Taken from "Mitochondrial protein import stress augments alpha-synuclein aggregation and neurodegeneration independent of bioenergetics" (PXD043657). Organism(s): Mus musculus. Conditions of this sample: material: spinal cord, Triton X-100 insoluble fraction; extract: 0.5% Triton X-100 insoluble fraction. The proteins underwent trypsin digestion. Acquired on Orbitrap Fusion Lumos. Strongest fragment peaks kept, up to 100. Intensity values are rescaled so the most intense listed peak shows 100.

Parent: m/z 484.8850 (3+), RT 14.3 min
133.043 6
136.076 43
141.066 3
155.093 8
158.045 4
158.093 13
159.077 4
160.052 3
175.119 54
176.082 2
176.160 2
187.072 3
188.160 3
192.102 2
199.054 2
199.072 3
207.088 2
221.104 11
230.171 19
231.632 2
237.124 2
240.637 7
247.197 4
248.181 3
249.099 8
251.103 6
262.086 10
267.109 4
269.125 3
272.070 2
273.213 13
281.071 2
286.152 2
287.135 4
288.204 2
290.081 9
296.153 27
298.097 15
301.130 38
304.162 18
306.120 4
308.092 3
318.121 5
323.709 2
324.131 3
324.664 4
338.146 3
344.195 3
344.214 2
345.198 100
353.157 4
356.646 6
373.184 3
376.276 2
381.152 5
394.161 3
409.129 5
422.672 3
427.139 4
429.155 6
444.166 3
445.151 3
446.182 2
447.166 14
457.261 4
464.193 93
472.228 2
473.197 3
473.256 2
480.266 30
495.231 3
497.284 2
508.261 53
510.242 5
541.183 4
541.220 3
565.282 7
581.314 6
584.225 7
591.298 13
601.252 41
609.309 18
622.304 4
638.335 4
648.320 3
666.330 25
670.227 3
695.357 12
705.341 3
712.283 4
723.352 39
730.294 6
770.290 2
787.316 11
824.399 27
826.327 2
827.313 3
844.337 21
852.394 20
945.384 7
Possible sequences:
* (+229.16)-DYTGGEHC(+57.02)ER [99%]
Intensity explained: 82%; Bond coverage: 9 of 9; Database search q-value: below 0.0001; Protein match: Laminin subunit beta-2 (Lamb2, Q61292); Protein positions: 899-908; Observed mass: 1451.633 Da
Ion assignments: 345.198 -> b1; 464.193 -> y3; 175.119 -> y1; 508.261 -> b2; 136.076 -> immonium Y; 601.252 -> y4; 723.352 -> b5; 301.130 -> y4++; 480.266 -> a2; 824.399 -> a6; 666.330 -> b4; 844.337 -> y7; 852.394 -> b6; 230.171 -> tag ion; 304.162 -> y2; 609.309 -> b3; 298.097 -> int. HC(+57.02); 447.166 -> y3-NH3; 591.298 -> b3-H2O; 158.093 -> y1-NH3; 695.357 -> a5; 787.316 -> y6; 262.086 -> int. C(+57.02)E-CO; 290.081 -> int. C(+57.02)E; 249.099 -> int. EH-H2O; 584.225 -> y4-NH3; 945.384 -> y8; 133.043 -> immonium C(cam); 581.314 -> a3; 730.294 -> y5; 356.646 -> y5-H2O++; 409.129 -> int. EHC(+57.02)-H2O; 381.152 -> int. GGEH; 267.109 -> int. EH; 712.283 -> y5-H2O; 287.135 -> y2-NH3; 638.335 -> a4; 159.077 -> int. TG; 306.120 -> int. GEH-H2O; 427.139 -> int. EHC(+57.02); 648.320 -> b4-H2O; 422.672 -> y7++; 141.066 -> int. TG-H2O; 827.313 -> y7-NH3; 324.131 -> int. GEH; 187.072 -> int. GE; 473.197 -> y8++; 394.161 -> y6++; 495.231 -> b7++; 705.341 -> b5-H2O; 826.327 -> y7-H2O; 286.152 -> y2-H2O; 446.182 -> y3-H2O; 272.070 -> int. C(+57.02)E-H2O; 770.290 -> y6-NH3